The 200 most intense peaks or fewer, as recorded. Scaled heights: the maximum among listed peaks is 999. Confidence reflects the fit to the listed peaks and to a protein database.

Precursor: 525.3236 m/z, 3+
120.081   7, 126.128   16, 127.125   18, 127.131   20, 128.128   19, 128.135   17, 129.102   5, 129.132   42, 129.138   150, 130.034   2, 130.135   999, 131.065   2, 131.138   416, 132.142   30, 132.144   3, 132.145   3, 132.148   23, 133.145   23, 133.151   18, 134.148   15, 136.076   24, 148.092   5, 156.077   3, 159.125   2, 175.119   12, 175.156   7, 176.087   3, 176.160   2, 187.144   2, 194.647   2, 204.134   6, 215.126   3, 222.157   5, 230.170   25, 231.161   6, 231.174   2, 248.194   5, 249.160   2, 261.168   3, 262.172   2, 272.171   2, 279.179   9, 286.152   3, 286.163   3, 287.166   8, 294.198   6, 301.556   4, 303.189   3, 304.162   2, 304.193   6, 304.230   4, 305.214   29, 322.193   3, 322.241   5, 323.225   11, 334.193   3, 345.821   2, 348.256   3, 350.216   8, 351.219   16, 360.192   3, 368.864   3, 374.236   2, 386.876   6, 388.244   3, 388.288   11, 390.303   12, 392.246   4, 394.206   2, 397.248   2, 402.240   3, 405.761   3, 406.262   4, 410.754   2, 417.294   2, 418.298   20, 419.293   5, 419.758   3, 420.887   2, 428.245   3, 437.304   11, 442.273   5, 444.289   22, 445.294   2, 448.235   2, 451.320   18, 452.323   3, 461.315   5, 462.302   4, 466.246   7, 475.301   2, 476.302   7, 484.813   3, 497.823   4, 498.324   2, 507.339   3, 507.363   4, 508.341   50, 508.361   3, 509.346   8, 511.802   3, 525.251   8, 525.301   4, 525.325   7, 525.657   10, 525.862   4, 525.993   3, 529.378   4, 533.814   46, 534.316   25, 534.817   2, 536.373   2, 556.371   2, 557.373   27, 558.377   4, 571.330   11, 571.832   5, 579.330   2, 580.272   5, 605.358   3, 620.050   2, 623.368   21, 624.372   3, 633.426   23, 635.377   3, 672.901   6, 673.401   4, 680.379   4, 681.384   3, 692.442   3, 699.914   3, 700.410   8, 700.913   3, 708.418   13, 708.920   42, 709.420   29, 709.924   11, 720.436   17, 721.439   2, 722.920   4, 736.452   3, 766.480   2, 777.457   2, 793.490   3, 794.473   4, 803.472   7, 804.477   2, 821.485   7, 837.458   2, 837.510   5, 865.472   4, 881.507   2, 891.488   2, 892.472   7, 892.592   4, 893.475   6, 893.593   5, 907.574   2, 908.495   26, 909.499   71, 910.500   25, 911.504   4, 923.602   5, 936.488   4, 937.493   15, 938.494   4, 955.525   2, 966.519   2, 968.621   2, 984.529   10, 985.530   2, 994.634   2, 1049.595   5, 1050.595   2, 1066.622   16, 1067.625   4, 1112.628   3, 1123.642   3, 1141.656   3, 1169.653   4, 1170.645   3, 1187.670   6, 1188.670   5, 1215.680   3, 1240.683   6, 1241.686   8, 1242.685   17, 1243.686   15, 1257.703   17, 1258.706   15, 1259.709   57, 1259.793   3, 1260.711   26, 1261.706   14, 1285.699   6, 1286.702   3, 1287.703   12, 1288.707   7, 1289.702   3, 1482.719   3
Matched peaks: [(451.32, "y1 +K(tmtpro)"), (508.34, "y2 +G"), (623.37, "y3 +D"), (736.45, "y4 +L"), (334.19, "y6^3+ +YT"), (461.32, "b1 +(tmtpro)-R"), (231.16, "b1^2+"), (419.76, "b4^2+ +LYT"), (476.30, "b5^2+ +L"), (1066.62, "b6 +D"), (533.81, "b6^2+"), (1123.64, "b7 +G"), (605.36, "y3-H2O"), (557.37, "b2-NH3"), (720.44, "b3-NH3"), (821.49, "b4-NH3"), (410.75, "b4-H2O^2+"), (1049.60, "b6-NH3"), (525.33, "prec^3+"), (136.08, "imm(Y)"), (305.21, "tag ion"), (126.13, "tag reporter"), (127.13, "tag reporter"), (127.13, "tag reporter"), (128.13, "tag reporter"), (128.14, "tag reporter"), (129.13, "tag reporter"), (129.14, "tag reporter"), (130.14, "tag reporter"), (131.14, "tag reporter"), (132.14, "tag reporter"), (132.14, "tag reporter"), (132.15, "tag reporter"), (132.15, "tag reporter"), (133.15, "tag reporter"), (133.15, "tag reporter"), (134.15, "tag reporter"), (452.32, "y1 13C"), (509.35, "y2 13C"), (525.66, "prec^3+ 13C"), (525.99, "prec^3+ 13C2"), (534.32, "b6^2+ 13C"), (534.82, "b6^2+ 13C2"), (558.38, "b2-NH3 13C"), (624.37, "y3 13C"), (721.44, "b3-NH3 13C"), (1050.60, "b6-NH3 13C"), (1067.63, "b6 13C")]
Likeliest peptide: (tmtpro)-RLYTLDGK(tmtpro)
Probability correct: 0.99
Elemental formula: C59[13C]14H122N14[15N]4O19; Error: +0.3 ppm; Intensity explained: 67%; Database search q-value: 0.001

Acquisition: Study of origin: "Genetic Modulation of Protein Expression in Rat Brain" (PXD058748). Organism: Rattus norvegicus. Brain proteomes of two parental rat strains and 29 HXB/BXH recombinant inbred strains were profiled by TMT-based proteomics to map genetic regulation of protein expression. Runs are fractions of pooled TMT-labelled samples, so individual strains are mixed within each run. Proteolysis: trypsin. Mass spectrometer: Orbitrap Fusion. Fragmentation method: HCD.